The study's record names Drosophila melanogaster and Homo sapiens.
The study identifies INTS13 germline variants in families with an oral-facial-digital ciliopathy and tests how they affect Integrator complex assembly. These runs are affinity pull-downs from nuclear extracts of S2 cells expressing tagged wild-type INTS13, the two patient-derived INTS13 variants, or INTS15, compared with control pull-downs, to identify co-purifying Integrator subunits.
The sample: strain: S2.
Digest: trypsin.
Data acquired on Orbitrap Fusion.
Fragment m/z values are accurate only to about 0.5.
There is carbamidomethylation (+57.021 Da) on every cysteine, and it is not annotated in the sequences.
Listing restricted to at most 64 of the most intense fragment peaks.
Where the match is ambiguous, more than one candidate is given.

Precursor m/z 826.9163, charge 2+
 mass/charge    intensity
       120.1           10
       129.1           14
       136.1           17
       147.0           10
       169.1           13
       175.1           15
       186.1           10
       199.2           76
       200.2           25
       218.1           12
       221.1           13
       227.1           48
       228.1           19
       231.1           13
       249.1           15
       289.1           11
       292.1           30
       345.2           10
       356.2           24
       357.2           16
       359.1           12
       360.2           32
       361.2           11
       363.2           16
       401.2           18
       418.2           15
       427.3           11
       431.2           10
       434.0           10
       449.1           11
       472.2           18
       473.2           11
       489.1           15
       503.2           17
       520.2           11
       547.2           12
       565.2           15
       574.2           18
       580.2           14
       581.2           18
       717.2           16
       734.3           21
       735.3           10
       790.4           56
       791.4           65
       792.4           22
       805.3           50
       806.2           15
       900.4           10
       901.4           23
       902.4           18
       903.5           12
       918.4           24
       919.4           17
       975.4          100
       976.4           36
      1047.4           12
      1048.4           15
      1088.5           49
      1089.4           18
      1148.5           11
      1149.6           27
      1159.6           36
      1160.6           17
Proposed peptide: YGAAMALGIACAGTGLR
Certainty: 99%
Mods: only the fixed ones | Formula: C70H117N21O21S2 | Calculated mass: 1651.8174 Da | Explained intensity: 42% | Protein match: 26S proteasome non-ATPase regulatory subunit 1 (Rpn2, Q9V3P6) | Taxon: Drosophila melanogaster | Precursor neutral mass: 1651.818 Da | Order not shown by the fragments: Y1-G2, G13-T14, G15-L16
Fragment ions: 975.4 [y10] | 805.3 [y8] | 1088.5 [y11] | 976.4 [y10 M+1] | 1159.6 [y12] | 292.1 [b3] | 918.4 [y9] | 901.4 [b10-H2O or y9-NH3] | 734.3 [y7] | 574.2 [y6] | 1089.4 [y11 M+1] | 1160.6 [y12 M+1] | 503.2 [y5] | 717.2 [b8-H2O or y7-NH3] | 363.2 [b4] | 565.2 [b6] | 175.1 [y1] | 806.2 [y8 M+1] | 580.2 [y12^2+] | 221.1 [b2] | 547.2 [b6-H2O] | 900.4 [y9-H2O] | 345.2 [y3]